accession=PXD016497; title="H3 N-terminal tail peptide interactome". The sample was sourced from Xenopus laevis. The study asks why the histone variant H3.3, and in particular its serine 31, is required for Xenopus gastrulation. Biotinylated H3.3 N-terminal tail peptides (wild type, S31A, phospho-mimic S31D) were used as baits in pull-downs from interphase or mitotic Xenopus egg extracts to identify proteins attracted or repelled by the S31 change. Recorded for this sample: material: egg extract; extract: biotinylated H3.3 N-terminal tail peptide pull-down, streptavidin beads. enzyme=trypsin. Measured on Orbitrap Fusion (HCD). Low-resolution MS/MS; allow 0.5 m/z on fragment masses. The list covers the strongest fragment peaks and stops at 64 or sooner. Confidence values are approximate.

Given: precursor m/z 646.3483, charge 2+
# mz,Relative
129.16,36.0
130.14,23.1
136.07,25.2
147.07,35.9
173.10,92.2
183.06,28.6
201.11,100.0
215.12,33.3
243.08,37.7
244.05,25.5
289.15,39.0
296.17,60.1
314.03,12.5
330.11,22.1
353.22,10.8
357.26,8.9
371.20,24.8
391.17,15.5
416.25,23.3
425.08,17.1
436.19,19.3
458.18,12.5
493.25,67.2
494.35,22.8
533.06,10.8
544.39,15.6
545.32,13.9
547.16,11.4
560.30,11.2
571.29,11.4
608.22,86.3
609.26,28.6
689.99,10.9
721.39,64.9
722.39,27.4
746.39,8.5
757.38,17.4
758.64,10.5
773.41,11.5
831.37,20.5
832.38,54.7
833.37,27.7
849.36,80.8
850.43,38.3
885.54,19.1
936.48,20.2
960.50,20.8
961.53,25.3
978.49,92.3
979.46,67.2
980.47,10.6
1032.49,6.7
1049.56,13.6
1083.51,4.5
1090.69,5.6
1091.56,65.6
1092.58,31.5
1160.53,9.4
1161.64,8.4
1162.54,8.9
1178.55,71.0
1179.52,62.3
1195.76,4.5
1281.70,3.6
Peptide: ISLEQIDGFAAK [0.99]
Modifications: none | Molecular formula: C58H94N14O19 | Matched intensity: 69% | Bond coverage: 10 of 11 | Neutral mass: 1290.682 Da
Explained peaks:
| m/z | ion |
|---|---|
| 147.07 | y1 |
| 289.15 | y3 |
| 436.19 | y4 |
| 493.25 | y5 |
| 608.22 | y6 |
| 721.39 | y7 |
| 849.36 | y8 |
| 978.49 | y9 |
| 1091.56 | y10 |
| 1178.55 | y11 |
| 201.11 | b2 |
| 314.03 | b3 |
| 571.29 | b5 |
| 129.16 | y1-H2O |
| 831.37 | y8-H2O |
| 960.50 | y9-H2O |
| 1160.53 | y11-H2O |
| 183.06 | b2-H2O |
| 296.17 | b3-H2O |
| 173.10 | a2 |
| 425.08 | b4-H2O or y8^2 |
| 494.35 | y5+i |
| 609.26 | y6+i |
| 722.39 | y7+i |
| 850.43 | y8+i |
| 979.46 | y9+i |
| 1092.58 | y10+i |
| 1161.64 | y11-H2O+i |
| 1179.52 | y11+i |